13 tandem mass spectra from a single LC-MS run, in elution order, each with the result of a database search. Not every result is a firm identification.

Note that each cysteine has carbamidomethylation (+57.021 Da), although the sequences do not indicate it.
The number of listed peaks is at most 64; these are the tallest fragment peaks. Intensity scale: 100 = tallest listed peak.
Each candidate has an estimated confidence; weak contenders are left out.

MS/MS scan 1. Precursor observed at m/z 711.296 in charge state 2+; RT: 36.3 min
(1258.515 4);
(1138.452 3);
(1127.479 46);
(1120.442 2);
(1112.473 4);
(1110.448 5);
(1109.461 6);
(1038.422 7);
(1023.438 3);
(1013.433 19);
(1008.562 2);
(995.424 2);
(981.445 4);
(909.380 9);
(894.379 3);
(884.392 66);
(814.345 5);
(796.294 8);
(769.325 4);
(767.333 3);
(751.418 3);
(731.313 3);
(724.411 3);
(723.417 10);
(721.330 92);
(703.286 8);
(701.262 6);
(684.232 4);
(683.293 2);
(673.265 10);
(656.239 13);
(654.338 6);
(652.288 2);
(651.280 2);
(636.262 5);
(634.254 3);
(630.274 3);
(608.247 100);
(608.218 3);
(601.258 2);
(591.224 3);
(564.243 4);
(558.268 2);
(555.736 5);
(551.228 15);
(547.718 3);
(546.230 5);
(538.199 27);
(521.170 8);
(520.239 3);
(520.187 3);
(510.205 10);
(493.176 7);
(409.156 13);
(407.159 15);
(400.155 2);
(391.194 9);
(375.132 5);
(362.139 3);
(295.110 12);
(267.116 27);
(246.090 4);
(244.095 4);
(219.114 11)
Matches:
#1 YMNEYLGCTDR	0.99
Peak identities:
- 391.19: y3+
- 551.23: y4+
- 608.25: y5+
- 721.33: y6+
- 884.39: y7+
- 1013.43: y8+
- 1127.48: y9+
- 564.24: y9++
- 1258.52: y10+
- 295.11: b2+
- 409.16: b3+
- 538.20: b4+
- 701.26: b5+
- 814.35: b6+
- 591.22: y5-NH3+
- 995.42: y8-H2O+
- 1109.46: y9-H2O+
- 1110.45: y9-NH3+
- 555.74: y9-NH3++
- 520.19: b4-H2O+
- 521.17: b4-NH3+
- 684.23: b5-NH3+
- 267.12: a2+
- 510.21: a4+
- 673.27: a5+
- 244.10: internal-NE
- 246.09: internal-MN
- 375.13: internal-MNE
- 407.16: internal-NEY
- 520.24: internal-NEYL

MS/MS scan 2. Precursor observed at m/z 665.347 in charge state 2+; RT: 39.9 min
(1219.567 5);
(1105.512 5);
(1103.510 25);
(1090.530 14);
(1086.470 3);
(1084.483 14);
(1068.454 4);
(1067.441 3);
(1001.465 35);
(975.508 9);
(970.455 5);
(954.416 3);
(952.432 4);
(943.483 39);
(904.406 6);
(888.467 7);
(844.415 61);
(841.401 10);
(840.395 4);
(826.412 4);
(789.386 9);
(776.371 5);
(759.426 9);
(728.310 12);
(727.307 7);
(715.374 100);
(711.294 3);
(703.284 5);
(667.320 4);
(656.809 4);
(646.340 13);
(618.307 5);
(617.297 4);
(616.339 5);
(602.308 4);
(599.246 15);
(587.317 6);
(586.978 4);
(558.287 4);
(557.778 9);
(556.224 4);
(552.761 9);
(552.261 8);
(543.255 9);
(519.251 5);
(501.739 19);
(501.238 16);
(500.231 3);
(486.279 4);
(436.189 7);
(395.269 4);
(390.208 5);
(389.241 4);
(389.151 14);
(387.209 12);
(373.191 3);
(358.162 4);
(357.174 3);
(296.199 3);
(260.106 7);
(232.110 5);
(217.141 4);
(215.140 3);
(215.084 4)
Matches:
#1 LLCVEPVENTR	0.99
Peak identities:
- 390.21: y3+
- 519.25: y4+
- 715.37: y6+
- 844.42: y7+
- 943.48: y8+
- 1103.51: y9+
- 552.26: y9++
- 387.21: b3+
- 486.28: b4+
- 501.24: y4-H2O+
- 826.41: y7-H2O+
- 543.26: y9-H2O++
- 232.11: internal-CV-CO
- 260.11: internal-CV
- 373.19: internal-LCV
- 389.15: internal-CVE
- 552.76: y9++ iso1
Apparently also in the isolation window: MLDQLQYCEK, 2+, precursor 664.31. Ions: y3+ 436.19, y4+ 599.25, y5+ 727.31, y6+ 840.40

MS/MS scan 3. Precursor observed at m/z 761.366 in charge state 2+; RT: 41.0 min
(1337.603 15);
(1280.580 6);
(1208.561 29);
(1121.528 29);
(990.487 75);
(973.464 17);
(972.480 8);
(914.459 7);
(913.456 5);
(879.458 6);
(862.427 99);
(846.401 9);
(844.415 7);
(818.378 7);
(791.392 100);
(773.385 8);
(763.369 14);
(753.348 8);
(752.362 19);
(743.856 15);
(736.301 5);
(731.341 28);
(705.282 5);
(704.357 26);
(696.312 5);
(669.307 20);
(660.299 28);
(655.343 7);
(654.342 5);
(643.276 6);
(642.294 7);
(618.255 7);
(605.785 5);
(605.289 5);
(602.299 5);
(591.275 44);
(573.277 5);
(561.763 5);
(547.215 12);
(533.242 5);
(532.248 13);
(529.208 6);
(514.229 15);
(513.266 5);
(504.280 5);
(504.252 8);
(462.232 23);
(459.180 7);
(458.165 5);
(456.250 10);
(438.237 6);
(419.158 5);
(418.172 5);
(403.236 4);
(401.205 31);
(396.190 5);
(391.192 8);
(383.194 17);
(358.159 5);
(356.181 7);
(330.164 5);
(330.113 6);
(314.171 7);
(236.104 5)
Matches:
#1 ALESMQASLEAESR	0.50
#2 AIESMQASLEAESR	0.50
The sequence fits with Ile and with Leu.
Peak identities, taking the likeliest candidate:
- 391.19: y3+
- 462.23: y4+
- 591.28: y5+
- 704.36: y6+
- 791.39: y7+
- 862.43: y8+
- 990.49: y9+
- 1121.53: y10+
- 1208.56: y11+
- 1337.60: y12+
- 669.31: y12++
- 314.17: b3+
- 401.21: b4+
- 532.25: b5+
- 660.30: b6+
- 731.34: b7+
- 818.38: b8+
- 773.39: y7-H2O+
- 844.42: y8-H2O+
- 972.48: y9-H2O+
- 973.46: y9-NH3+
- 383.19: b4-H2O+
- 514.23: b5-H2O+
- 642.29: b6-H2O+
- 643.28: b6-NH3+
- 913.46: b9-H2O+
- 504.25: a5+
- 752.36: prec-H2O++
- 330.16: internal-LES

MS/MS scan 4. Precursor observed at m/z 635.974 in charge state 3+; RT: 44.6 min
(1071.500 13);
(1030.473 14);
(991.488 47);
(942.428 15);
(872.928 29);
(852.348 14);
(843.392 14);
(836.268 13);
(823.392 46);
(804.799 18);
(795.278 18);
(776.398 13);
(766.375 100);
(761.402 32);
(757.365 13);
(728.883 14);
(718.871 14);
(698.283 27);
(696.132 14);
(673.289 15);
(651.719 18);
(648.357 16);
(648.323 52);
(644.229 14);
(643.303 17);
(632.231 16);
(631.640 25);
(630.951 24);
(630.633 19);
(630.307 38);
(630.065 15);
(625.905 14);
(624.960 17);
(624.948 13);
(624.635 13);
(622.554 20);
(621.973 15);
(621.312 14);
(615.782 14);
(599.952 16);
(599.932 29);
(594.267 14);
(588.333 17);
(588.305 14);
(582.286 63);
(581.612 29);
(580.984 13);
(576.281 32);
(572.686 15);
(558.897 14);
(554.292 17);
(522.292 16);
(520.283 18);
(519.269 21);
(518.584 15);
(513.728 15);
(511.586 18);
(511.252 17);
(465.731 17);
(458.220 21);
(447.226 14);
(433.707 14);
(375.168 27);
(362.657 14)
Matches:
#1 YPNPEEGKETLECAIR	0.90
Peak identities:
- 519.27: y4+
- 648.32: y5+
- 761.40: y6+
- 991.49: y8+
- 766.38: y13++
- 511.25: y13+++
- 823.39: y14++
- 375.17: b3+
- 458.22: b8++
- 757.37: y13-H2O++
- 513.73: b9-H2O++
- 630.31: prec-NH3+++
- 511.59: y13+++ iso1

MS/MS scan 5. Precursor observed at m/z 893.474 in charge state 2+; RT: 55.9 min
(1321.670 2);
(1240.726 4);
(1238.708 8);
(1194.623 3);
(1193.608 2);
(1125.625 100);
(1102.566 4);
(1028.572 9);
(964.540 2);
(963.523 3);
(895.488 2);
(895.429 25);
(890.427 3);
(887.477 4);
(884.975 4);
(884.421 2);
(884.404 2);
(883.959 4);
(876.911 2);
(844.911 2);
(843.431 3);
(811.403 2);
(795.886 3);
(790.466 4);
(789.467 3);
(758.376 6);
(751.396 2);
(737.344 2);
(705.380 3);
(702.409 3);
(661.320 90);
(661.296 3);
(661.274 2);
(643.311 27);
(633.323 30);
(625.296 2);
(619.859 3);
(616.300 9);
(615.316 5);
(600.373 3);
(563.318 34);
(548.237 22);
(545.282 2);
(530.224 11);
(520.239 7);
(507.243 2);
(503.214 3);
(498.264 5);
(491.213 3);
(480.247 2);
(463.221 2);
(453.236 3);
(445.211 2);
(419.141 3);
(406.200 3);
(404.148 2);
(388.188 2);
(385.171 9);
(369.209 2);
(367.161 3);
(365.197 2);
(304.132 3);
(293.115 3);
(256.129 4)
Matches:
#1 GPTEYIPPTQVEVVTR	0.90
Peak identities:
- 702.41: y6+
- 1028.57: y9+
- 1125.63: y10+
- 563.32: y10++
- 1238.71: y11+
- 619.86: y11++
- 256.13: b3+
- 385.17: b4+
- 548.24: b5+
- 661.32: b6+
- 758.38: b7+
- 367.16: b4-H2O+
- 530.22: b5-H2O+
- 643.31: b6-H2O+
- 520.24: a5+
- 633.32: a6+
- 293.12: internal-EY
- 388.19: internal-EYI-H2O
- 406.20: internal-EYI
- 491.21: internal-PTEY
- 507.24: internal-TEYI

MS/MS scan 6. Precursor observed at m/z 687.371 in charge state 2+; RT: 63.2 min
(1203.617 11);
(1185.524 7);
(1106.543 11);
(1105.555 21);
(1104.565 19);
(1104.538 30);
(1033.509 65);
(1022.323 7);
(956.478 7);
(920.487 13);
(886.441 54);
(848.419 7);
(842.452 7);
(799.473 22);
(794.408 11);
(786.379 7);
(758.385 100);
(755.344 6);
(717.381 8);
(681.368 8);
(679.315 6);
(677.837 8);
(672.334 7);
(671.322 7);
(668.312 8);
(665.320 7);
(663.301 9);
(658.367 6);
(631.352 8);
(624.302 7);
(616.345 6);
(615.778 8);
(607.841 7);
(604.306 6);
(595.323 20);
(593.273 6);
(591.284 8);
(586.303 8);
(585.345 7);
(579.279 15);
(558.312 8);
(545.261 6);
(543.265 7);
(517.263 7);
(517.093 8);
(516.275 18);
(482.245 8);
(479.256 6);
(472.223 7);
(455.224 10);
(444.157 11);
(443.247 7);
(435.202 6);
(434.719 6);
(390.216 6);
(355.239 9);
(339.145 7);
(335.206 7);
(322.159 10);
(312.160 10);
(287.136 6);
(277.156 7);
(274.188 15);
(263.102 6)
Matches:
#1 AVVAFQYSSFVR	0.99
Peak identities:
- 274.19: y2+
- 595.32: y5+
- 758.39: y6+
- 886.44: y7+
- 1033.51: y8+
- 517.26: y8++
- 1104.54: y9+
- 1203.62: y10+
- 616.35: b6+
- 434.72: y7-H2O++

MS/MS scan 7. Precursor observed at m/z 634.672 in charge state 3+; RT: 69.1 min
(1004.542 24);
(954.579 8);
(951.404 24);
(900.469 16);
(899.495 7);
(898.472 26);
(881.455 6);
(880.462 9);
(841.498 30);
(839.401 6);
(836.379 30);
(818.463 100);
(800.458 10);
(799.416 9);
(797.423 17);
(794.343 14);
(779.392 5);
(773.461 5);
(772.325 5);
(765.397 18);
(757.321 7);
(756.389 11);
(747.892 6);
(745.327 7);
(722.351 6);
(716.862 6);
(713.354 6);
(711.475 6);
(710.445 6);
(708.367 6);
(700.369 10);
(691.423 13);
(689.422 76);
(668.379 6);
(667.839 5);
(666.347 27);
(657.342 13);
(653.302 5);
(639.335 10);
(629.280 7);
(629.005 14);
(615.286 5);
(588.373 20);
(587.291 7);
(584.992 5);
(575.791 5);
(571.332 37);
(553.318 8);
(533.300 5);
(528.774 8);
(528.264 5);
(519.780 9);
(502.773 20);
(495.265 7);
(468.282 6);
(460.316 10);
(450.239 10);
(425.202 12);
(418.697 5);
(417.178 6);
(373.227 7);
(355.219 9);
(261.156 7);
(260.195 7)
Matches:
#1 MKLPTPETWETQISLK	0.99
Peak identities:
- 260.20: y2+
- 460.32: y4+
- 588.37: y5+
- 689.42: y6+
- 818.46: y7+
- 1004.54: y8+
- 502.77: y8++
- 666.35: y11++
- 765.40: y13++
- 373.23: b3+
- 571.33: b5+
- 668.38: b6+
- 797.42: b7+
- 898.47: b8+
- 800.46: y7-H2O+
- 657.34: y11-H2O++
- 756.39: y13-H2O++
- 355.22: b3-H2O+
- 553.32: b5-H2O+
- 880.46: b8-H2O+
- 417.18: internal-ETW
- 425.20: internal-PTPE

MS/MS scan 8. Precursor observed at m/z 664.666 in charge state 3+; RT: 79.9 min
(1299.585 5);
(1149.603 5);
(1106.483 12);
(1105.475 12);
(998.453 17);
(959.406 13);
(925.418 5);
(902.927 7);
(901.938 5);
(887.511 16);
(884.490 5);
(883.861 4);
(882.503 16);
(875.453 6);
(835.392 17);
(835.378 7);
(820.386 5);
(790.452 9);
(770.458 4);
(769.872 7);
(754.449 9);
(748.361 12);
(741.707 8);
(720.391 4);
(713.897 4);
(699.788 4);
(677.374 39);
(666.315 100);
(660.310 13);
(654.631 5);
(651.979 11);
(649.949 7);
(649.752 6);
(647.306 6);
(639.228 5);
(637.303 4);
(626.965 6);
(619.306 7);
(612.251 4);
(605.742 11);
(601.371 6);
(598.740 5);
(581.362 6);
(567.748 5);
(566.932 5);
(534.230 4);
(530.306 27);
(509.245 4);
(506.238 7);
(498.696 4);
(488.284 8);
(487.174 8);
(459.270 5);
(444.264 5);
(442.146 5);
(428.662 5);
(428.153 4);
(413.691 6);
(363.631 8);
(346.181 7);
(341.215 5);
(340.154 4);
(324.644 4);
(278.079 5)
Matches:
#1 DQNEIDKDFPLFAAVNR	0.90
Peak identities:
- 459.27: y4+
- 530.31: y5+
- 677.37: y6+
- 790.45: y7+
- 887.51: y8+
- 444.26: y8++
- 1149.60: y10+
- 487.17: b4+
- 1105.48: b9+
- 413.69: b7-NH3++
- 1106.48: b9+ iso1

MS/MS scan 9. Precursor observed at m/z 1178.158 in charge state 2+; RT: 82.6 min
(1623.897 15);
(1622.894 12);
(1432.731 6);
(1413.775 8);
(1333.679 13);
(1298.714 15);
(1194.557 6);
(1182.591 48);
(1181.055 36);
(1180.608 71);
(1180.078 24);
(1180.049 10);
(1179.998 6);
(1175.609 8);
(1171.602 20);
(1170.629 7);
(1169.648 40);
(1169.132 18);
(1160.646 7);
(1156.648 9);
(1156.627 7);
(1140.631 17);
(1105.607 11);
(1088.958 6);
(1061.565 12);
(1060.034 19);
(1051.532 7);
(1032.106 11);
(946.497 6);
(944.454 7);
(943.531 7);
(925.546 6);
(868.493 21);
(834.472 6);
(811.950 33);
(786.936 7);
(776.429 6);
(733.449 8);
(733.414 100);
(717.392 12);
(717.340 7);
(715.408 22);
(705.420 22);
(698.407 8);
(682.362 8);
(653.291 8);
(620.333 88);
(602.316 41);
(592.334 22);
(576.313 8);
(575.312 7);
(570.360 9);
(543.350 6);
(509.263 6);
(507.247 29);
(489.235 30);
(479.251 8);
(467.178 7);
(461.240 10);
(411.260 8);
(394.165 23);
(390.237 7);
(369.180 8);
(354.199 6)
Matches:
#1 YETLILPINGTPTPFHISTIK	0.99
Peak identities:
- 698.41: y6+
- 1140.63: y10+
- 1298.71: y12+
- 1622.89: y15+
- 811.95: y15++
- 868.49: y16++
- 1032.11: y19++
- 394.17: b3+
- 507.25: b4+
- 620.33: b5+
- 733.41: b6+
- 1413.78: b13+
- 543.35: y5-H2O+
- 489.24: b4-H2O+
- 602.32: b5-H2O+
- 715.41: b6-H2O+
- 925.55: b8-H2O+
- 479.25: a4+
- 592.33: a5+
- 705.42: a6+
- 1169.13: prec-H2O++
- 1169.65: prec-NH3++
- 1623.90: y15+ iso1

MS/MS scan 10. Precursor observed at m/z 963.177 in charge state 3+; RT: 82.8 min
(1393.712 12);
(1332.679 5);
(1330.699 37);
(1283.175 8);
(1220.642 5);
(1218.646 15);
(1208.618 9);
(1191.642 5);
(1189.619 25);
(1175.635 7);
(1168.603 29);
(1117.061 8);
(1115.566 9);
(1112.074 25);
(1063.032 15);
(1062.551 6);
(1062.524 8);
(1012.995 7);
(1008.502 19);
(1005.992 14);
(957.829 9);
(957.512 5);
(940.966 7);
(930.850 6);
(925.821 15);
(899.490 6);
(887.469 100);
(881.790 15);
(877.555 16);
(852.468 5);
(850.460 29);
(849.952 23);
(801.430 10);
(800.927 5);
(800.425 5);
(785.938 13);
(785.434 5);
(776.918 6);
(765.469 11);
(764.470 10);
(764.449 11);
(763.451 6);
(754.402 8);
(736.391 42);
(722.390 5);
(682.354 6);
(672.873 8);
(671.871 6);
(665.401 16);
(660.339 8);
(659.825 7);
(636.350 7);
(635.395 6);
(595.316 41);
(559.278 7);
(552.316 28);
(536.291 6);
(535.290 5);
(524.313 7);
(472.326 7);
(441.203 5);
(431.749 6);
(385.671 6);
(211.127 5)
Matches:
#1 INPQVIVLCHGGPIAEPDDVQYILAR	0.45
#2 INPQVIVLCHGGPLAEPDDVQYILAR	0.45
The sequence fits with Ile and with Leu.
Peak identities, taking the likeliest candidate:
- 472.33: y4+
- 635.40: y5+
- 763.45: y6+
- 1189.62: y10+
- 595.32: y10++
- 800.43: y14++
- 1005.99: y18++
- 1062.52: y19++
- 1112.07: y20++
- 1168.60: y21++
- 1330.70: y24++
- 887.47: y24+++
- 552.32: b5+
- 665.40: b6+
- 764.47: b7+
- 877.56: b8+
- 785.43: b15++
- 849.95: b16++
- 1063.03: b20++
- 1208.62: b22++
- 535.29: b5-NH3+
- 776.92: b15-NH3++
- 957.51: prec-NH3+++
- 800.93: y14++ iso1
- 801.43: y14++ iso2
- 850.46: b16++ iso1

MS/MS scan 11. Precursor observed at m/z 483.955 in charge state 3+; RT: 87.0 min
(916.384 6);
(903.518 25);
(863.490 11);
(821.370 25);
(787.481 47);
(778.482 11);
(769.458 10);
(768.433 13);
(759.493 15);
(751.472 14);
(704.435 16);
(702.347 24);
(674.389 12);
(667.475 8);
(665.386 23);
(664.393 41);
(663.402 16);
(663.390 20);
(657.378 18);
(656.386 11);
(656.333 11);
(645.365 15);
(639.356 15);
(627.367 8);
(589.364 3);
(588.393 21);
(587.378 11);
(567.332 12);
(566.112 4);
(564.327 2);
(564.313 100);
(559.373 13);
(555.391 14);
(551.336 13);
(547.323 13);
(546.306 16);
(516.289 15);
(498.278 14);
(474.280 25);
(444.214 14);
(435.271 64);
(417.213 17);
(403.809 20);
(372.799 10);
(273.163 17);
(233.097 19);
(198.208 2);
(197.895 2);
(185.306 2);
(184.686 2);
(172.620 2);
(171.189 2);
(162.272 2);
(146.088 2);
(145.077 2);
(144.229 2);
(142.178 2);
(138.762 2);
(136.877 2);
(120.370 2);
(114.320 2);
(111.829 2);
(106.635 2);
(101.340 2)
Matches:
#1 KLTMLSLVELFR	0.99
Peak identities:
- 435.27: y3+
- 564.31: y4+
- 663.39: y5+
- 863.49: y7+
- 474.28: b4+
- 674.39: b6+
- 787.48: b7+
- 546.31: y4-H2O+
- 645.37: y5-H2O+
- 656.39: b6-H2O+
- 769.46: b7-H2O+

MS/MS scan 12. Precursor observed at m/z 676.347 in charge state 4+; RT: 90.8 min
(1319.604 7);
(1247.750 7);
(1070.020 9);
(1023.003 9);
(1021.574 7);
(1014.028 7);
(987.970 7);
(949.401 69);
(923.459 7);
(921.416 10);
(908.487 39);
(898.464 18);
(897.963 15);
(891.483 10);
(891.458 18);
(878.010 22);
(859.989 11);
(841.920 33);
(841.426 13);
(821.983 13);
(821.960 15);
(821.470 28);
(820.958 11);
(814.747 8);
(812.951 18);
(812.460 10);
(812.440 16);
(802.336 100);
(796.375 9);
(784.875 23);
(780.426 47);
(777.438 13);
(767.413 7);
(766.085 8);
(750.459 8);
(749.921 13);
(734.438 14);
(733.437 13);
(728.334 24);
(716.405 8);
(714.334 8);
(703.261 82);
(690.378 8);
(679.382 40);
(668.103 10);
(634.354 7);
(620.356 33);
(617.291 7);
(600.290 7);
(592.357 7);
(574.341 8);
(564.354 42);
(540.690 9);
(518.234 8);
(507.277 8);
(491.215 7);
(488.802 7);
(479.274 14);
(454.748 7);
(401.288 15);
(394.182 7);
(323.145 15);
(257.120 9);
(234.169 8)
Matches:
#1 DSNRDDVFIAANHLLIQTDYLLR	0.90
Peak identities:
- 401.29: y3+
- 564.35: y4+
- 679.38: y5+
- 780.43: y6+
- 908.49: y7+
- 454.75: y7++
- 1021.57: y8+
- 1247.75: y10+
- 749.92: y12++
- 820.96: y14++
- 634.35: y16+++
- 703.26: b6+
- 802.34: b7+
- 949.40: b8+
- 728.33: b13++
- 784.88: b14++
- 841.43: b15++
- 897.96: b16++
- 1070.02: b19++
- 891.46: y7-NH3+
- 812.44: y14-NH3++
- 323.15: internal-ANH
- 394.18: internal-AANH
- 898.46: b16++ iso1

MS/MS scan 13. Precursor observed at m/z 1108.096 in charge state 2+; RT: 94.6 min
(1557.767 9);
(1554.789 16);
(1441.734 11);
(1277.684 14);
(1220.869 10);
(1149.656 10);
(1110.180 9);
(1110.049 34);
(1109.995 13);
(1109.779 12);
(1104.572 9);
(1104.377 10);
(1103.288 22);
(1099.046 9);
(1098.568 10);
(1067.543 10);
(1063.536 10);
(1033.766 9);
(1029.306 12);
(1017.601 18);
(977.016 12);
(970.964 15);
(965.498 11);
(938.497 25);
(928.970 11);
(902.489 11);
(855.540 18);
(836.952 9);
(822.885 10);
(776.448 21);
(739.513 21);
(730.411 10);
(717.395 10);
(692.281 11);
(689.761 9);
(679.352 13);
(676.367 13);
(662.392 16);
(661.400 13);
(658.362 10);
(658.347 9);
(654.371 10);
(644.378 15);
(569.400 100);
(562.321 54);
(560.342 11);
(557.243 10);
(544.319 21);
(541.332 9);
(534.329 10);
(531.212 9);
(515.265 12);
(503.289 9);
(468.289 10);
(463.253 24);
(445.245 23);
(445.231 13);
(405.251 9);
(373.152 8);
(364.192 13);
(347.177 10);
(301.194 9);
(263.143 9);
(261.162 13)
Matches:
#1 YVTVVVNYEMYDGIPLLVK	0.99
Peak identities:
- 569.40: y5+
- 739.51: y7+
- 1017.60: y9+
- 1277.68: y11+
- 1554.79: y13+
- 977.02: y17++
- 263.14: b2+
- 364.19: b3+
- 463.25: b4+
- 562.32: b5+
- 661.40: b6+
- 938.50: b8+
- 1067.54: b9+
- 445.25: b4-H2O+
- 544.32: b5-H2O+
- 534.33: a5+

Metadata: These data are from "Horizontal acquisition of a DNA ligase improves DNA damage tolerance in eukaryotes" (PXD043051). Taxonomy: Adineta vaga. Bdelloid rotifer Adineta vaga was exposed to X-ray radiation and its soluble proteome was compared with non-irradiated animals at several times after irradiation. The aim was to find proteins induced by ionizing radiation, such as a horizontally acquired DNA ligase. Sample conditions: material: whole animal soluble protein extract. Protease: trypsin. The instrument used was timsTOF Pro.